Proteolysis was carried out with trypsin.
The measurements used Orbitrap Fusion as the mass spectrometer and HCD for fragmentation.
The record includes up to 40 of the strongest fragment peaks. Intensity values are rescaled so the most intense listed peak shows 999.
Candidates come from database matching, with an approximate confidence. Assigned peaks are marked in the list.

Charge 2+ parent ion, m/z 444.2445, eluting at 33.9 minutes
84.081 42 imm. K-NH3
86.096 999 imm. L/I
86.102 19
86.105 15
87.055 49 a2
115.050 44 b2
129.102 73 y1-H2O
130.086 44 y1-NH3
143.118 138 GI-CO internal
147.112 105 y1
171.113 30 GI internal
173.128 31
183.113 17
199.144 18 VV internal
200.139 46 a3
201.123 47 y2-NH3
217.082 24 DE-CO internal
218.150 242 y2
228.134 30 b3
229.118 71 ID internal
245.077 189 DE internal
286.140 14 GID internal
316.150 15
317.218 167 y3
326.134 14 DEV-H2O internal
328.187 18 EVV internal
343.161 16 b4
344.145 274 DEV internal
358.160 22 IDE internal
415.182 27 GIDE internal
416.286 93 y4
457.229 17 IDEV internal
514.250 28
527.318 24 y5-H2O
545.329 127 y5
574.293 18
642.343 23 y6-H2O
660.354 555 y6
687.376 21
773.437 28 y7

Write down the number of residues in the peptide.
Its length is 9 residues.

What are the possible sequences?
1) GGIDEVVAK (0.99)

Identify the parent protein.
ATP synthase subunit beta-1, mitochondrial (At5g08670, P83483), residues 538 to 546 (shared; other genes: 4).

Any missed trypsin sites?
No, none.

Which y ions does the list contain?
y1, y2, y3, y4, y5, y6 and y7.